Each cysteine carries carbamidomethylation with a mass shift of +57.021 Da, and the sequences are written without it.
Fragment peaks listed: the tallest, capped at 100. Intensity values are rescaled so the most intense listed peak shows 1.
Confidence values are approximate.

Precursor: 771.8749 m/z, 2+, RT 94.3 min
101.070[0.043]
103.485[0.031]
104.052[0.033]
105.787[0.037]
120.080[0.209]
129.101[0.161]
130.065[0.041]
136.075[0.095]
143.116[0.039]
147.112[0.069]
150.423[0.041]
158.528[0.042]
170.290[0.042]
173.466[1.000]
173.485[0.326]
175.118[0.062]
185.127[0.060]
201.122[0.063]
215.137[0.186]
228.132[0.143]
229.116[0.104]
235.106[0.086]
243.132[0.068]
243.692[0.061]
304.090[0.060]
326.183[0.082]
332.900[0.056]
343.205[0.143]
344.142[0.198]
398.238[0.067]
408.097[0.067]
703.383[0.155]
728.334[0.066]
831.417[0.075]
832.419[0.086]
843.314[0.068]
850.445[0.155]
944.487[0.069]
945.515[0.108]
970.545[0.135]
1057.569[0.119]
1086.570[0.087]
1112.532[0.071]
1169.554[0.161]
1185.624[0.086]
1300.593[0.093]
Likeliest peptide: EIMGDFFFNVPAR (near certain, 99%)
Molecular formula: C72H103N17O19S
Precursor error: +1.0 ppm
Bond coverage: 7 of 12
Species: Labeo rohita
Residues whose order the peaks leave open: E1-I2, D5-F6, F8-V10, P11-A12
Identified fragments: 175.118 (y1 +R), 343.205 (y3 +PA), 703.383 (y6 +FNV), 850.445 (y7 +F), 1112.532 (y9 +DF), 1169.554 (y10 +G), 1300.593 (y11 +M), 243.132 (b2 +EI), 326.183 (y3-17), 215.137 (a2), 304.090 (internal MGD), 104.052 (immonium M), 120.080 (immonium F)

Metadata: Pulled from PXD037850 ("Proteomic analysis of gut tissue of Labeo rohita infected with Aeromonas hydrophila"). Sample from Labeo rohita. The sample: material: intestine tissue; treatment: vehicle (PBS injection); time: 48 hours post infection. Digest: trypsin. Tandem mass spectra were obtained on Orbitrap Fusion by means of HCD fragmentation.